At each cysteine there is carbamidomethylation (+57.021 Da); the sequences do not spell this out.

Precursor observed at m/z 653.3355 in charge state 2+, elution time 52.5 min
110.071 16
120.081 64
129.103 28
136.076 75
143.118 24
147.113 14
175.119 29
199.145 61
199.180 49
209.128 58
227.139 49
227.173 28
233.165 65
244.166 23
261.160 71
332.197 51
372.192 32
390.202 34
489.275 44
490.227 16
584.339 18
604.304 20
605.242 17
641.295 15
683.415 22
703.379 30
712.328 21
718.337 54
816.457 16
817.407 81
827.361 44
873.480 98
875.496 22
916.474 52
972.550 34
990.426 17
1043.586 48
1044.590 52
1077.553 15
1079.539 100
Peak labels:
mz,ion
175.119,y1
490.227,y4
718.337,y6
817.407,y7
916.474,y8
1079.539,y9
227.139,b2
390.202,b3
489.275,b4
816.457,b7
209.128,b2-H2O
372.192,b3-H2O
683.415,b6-H2O
199.145,a2
136.076,immonium Y
Assignment: (+26)-VTYVVLDEADR
Chance of being right: 0.85
PTMs: an acetaldehyde adduct on the N-terminus; Precursor mass error: -3.7 ppm; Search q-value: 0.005; Protein's organism: Homo sapiens; Observed mass: 1304.656 Da; Order taken from the database: V1-T2, L6-D7, E8-D10

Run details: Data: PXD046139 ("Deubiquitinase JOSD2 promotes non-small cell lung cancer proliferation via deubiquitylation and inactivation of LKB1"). Origin (species): Homo sapiens. The sample: material: cell lysate affinity pull-down. For digestion, trypsin was used. MS/MS on Q Exactive Plus, fragmentation by HCD.